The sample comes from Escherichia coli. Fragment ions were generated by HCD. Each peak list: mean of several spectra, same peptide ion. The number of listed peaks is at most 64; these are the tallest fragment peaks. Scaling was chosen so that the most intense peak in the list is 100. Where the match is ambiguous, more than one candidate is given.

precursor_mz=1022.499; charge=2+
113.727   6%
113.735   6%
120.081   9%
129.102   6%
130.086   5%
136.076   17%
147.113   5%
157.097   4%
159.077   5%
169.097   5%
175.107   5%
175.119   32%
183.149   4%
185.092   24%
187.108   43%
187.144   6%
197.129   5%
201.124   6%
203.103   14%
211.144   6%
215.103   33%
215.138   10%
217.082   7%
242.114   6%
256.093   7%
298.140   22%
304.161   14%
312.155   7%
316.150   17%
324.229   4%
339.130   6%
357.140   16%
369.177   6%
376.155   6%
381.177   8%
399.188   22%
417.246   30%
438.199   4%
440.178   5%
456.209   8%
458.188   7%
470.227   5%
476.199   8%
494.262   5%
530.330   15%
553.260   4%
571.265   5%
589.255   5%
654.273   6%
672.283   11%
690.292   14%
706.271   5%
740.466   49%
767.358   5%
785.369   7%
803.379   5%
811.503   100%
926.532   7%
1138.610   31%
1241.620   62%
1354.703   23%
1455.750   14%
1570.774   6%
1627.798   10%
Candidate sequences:
1. DVTTGDTLCDPDAPIILER	confident, 99%
PTMs: none
Calculated monoisotopic mass: 2042.9830 Da
Intensity explained: 79%
Cleavages seen: 14 of 18
Fragment matches: 159.077 TG internal | 169.097 AP internal | 175.107 TT-CO internal | 175.119 y1 | 183.149 PI-CO internal | 185.092 TT-H2O internal | 187.108 a2 | 187.144 TL-CO internal | 197.129 TL-H2O internal | 201.124 VT internal | 203.103 TT internal | 211.144 PI internal | 215.103 b2 | 215.138 TL internal | 217.082 DT internal | 298.140 b3-H2O | 304.161 y2 | 316.150 b3 | 324.229 PII internal | 381.177 PDAP internal | 399.188 b4-H2O | 417.246 y3 | 456.209 b5-H2O | 494.262 PDAPI internal | 530.330 y4 | 672.283 b7-H2O | 690.292 b7 | 740.466 y6 | 785.369 b8-H2O | 803.379 b8 | 811.503 y7 | 926.532 y8 | 1138.610 y10 | 1241.620 y11 | 1354.703 y12 | 1455.750 y13 | 1570.774 y14